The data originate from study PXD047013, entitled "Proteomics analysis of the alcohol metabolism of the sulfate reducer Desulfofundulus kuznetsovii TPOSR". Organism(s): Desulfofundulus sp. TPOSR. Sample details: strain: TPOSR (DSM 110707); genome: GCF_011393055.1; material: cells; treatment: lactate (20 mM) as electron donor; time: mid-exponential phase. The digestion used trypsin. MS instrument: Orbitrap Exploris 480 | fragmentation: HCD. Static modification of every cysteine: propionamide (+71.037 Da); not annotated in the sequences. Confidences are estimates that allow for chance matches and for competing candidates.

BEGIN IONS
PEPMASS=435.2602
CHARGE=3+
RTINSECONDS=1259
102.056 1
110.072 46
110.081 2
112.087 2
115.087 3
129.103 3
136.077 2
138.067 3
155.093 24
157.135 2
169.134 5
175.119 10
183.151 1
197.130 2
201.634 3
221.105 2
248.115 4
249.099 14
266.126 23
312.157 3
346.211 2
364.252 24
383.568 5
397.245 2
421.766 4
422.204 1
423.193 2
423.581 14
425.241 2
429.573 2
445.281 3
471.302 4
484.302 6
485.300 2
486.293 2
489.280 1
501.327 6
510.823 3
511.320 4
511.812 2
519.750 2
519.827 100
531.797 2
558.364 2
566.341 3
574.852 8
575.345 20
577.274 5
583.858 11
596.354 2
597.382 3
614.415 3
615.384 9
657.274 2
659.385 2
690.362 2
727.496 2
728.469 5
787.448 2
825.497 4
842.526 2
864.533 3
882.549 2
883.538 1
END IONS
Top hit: HQPVDLIGLRR
Reliability: 0.99
PTMs: none
Intensity explained: 72%
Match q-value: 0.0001
Protein: Acyl-CoA dehydrogenase (SAMN02745219_01816, A0A1M6GSH8)
Observed mass: 1302.759 Da
Order not shown by the fragments: G8-R10
Ion assignments: 110.072 (imm H); 112.087 (imm R-NH3); 169.134 (internal-PV-CO); 175.119 (y1); 197.130 (internal-PV); 248.115 (b2-H2O); 249.099 (b2-NH3); 266.126 (b2); 312.157 (internal-PVD); 364.252 (y6++); 421.766 (y7++); 425.241 (internal-PVDL); 471.302 (y8++); 484.302 (y4-NH3); 501.327 (y4); 510.823 (y9-H2O++); 519.827 (y9++); 574.852 (y10-H2O++); 575.345 (y10-NH3++); 577.274 (b5); 583.858 (y10++); 597.382 (y5-NH3); 614.415 (y5); 690.362 (b6); 727.496 (y6); 825.497 (y7-NH3); 842.526 (y7)